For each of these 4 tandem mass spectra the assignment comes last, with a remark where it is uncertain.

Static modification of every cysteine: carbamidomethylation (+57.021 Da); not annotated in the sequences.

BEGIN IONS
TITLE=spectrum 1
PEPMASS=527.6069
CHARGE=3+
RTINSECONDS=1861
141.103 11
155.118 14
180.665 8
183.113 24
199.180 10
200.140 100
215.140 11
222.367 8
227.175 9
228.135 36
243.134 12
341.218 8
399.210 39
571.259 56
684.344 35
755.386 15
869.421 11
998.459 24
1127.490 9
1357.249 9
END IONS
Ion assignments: 399.210 is y3; 571.259 is y5; 684.344 is y6; 755.386 is y7; 869.421 is y8; 998.459 is y9; 228.135 is b2; 341.218 is b3; 200.140 is a2; 199.180 is LI-CO internal; 215.140 is LE-CO internal; 227.175 is LI internal; 243.134 is LE internal
Assignment: NLILEENALGDHSR - 0.99

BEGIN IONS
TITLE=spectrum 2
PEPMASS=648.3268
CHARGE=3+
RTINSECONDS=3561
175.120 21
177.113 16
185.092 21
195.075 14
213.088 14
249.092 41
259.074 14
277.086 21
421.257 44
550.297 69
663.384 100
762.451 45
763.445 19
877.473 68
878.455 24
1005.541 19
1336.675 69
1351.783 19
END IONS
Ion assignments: 175.120 is y1; 421.257 is y3; 550.297 is y4; 663.384 is y5; 762.451 is y6; 877.473 is y7; 1005.541 is y8; 1336.675 is y11; 277.086 is b2; 213.088 is b2-CH4SO; 259.074 is b2-H2O; 249.092 is a2; 185.092 is PS internal
Assignment: M(+15.99)ETTKPSFQDVLEFVR - 0.99

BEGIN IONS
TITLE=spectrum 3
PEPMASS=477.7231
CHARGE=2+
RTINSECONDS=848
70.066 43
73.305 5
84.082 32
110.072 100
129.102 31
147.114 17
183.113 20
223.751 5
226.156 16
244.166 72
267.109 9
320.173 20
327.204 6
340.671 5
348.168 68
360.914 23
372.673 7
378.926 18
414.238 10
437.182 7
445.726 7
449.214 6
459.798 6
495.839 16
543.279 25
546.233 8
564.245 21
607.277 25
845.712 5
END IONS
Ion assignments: 147.114 is y1; 244.166 is y2; 607.277 is y5; 372.673 is y6++; 348.168 is b3; 564.245 is b5; 129.102 is y1-H2O; 226.156 is y2-H2O; 327.204 is y3-CH4SO; 414.238 is y4-CH4SO; 543.279 is y5-CH4SO; 340.671 is y6-CH4SO++; 546.233 is b5-H2O; 183.113 is a2; 320.173 is a3; 445.726 is p-CH4SO++; 267.109 is HE internal; 70.066 is immonium P; 84.082 is immonium K-NH3; 110.072 is immonium H
Assignment: (-17.03)-QVHESM(+15.99)PK - 0.99

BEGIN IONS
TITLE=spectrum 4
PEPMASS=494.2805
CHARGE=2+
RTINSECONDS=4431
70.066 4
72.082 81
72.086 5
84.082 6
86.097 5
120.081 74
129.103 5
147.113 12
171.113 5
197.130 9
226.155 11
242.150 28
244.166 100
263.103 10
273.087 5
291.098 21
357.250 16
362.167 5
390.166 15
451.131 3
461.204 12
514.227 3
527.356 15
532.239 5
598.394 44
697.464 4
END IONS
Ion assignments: 147.113 is y1; 244.166 is y2; 357.250 is y3; 171.113 is b2; 242.150 is b3; 129.103 is y1-H2O; 226.155 is y2-H2O; 461.204 is AEM(+15.99)I internal; 70.066 is immonium P; 72.082 is immonium V; 84.082 is immonium K-NH3; 86.097 is immonium L/I
Assignment: AVAEM(+15.99)ILPK - 0.70

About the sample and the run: enzyme=trypsin. Peptides were fragmented with HCD.